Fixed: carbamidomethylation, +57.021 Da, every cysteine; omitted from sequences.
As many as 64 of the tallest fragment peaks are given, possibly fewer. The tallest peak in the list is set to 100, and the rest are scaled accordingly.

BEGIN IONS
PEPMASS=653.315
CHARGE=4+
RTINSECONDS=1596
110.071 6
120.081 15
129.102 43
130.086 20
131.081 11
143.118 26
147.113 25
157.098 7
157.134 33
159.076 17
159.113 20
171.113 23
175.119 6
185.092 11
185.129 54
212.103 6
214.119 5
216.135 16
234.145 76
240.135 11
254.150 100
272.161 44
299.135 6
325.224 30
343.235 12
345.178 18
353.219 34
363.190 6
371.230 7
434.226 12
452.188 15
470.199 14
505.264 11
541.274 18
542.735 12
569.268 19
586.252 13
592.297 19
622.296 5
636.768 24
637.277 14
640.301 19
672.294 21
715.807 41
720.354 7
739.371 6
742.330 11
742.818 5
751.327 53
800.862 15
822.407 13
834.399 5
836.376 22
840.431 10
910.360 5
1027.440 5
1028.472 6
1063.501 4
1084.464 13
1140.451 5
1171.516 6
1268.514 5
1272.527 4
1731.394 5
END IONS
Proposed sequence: unassigned
Neutral mass: 2609.231 Da

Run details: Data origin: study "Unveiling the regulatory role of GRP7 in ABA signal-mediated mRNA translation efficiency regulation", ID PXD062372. Taxon: Arabidopsis thaliana. Experimental condition: material: seedlings, 3 days old; strain: Col-0; genotype: pACTIN2::FLAG-eL18y transgenic; extract: anti-FLAG immunoprecipitate; method: in-gel digest, nanoLC-MS/MS Q Exactive. Digestion of the proteins employed trypsin. Peptides were fragmented with HCD.